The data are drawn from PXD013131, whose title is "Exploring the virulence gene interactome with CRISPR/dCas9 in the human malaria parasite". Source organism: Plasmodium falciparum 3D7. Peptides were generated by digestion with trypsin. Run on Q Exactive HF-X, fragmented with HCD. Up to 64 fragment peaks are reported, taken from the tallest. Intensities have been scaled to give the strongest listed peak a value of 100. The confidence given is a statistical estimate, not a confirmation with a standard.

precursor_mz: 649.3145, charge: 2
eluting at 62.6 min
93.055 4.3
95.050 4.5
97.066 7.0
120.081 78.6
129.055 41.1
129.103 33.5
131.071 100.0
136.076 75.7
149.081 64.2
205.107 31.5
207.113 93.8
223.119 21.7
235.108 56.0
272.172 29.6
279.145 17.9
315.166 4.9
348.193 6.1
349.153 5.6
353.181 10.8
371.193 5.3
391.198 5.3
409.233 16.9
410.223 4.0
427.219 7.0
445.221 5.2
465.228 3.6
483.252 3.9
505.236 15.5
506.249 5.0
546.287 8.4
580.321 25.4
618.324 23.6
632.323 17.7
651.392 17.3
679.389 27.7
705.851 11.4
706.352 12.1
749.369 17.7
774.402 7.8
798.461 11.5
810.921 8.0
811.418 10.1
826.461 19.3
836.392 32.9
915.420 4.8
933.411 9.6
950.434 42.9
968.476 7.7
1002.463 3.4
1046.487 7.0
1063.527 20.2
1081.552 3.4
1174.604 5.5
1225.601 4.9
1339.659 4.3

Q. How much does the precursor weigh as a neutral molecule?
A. 1296.614 Da, calculated as (m/z − 1.00728) × 2.

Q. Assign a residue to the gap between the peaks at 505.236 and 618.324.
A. The match is leucine or isoleucine (L/I): gap 113.088, residue mass 113.084.

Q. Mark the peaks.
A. {"391.198": "y3 +ESR", "505.236": "y4 +N", "618.324": "y5 +L", "749.369": "y6 +M", "836.392": "y7 +S", "950.434": "y8 +N", "1063.527": "y9 +L", "235.108": "b2 +SF", "348.193": "b3 +L", "933.411": "y8-NH3", "1046.487": "y9-NH3", "207.113": "a2", "315.166": "internal LNS", "120.081": "imm F"}

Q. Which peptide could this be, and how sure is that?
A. SFLNSMLNESR (firm, 99%)

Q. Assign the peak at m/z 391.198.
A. m/z 391.198 represents y3, namely the last 3 residues (ESR), charge 1+.

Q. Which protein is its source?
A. DNA helicase (PF3D7_1317100, Q8IEE5), residues 53 to 63.

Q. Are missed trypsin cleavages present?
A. The peptide contains none.

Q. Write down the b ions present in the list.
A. b2 and b3.